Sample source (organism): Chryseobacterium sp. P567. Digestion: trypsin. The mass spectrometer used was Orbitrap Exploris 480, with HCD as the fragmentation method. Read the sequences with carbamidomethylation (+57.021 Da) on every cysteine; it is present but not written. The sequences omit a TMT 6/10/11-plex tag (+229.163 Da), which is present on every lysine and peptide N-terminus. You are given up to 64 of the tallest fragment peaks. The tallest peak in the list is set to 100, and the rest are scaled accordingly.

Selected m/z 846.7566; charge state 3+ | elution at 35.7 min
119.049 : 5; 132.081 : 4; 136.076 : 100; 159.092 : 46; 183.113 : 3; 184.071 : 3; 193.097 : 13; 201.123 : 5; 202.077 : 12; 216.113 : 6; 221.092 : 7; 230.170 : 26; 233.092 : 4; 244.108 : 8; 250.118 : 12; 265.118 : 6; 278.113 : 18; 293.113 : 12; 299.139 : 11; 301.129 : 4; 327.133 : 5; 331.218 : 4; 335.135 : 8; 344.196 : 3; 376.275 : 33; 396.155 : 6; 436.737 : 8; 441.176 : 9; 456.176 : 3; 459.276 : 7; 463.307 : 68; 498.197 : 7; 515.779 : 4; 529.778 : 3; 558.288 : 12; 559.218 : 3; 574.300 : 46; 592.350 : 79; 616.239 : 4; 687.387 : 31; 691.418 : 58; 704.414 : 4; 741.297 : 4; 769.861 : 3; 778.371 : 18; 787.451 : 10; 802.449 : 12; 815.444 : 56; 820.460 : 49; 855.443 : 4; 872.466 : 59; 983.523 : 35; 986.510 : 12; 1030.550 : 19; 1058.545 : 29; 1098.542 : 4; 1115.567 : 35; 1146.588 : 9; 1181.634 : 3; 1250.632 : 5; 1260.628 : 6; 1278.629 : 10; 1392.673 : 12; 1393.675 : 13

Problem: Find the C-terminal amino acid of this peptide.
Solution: The residue is lysine (K).

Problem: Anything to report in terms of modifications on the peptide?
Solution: Modifications to report: none.

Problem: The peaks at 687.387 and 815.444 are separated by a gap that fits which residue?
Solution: The match is glutamine (Q): gap 128.057, residue mass 128.059.

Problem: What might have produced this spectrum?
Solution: TQDLQGWGYNYYEVESK
Probability correct: 99%

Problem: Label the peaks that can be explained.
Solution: immonium Y (136.076), immonium W (159.092), int(GY-CO) (193.097), int(GW-CO) (216.113), int(GY) (221.092), tag ion (230.170), int(GW) (244.108), int(YN-CO) (250.118), int(YE-CO) (265.118), int(YN) (278.113), int(YE) (293.113), int(YY-CO) (299.139), int(GWG) (301.129), int(YY) (327.133), b_1 (331.218), int(GYN) (335.135), y_1 (376.275), int(YNY) (441.176), int(YYE) (456.176), b_2 (459.276), y_2 (463.307), int(GYNY) (498.197), b_3 (574.300), y_3 (592.350), b_4 (687.387), y_4 (691.418), a_5 (787.451), y_5-H2O (802.449), b_5 (815.444), y_5 (820.460), b_6-NH3 (855.443), b_6 (872.466), y_6 (983.523), a_7 (1030.550), b_7 (1058.545), b_8-NH3 (1098.542), b_8 (1115.567), y_7 (1146.588), a_9 (1250.632), y_8 (1260.628), b_9 (1278.629), b_10 (1392.673), b_10 13C (1393.675)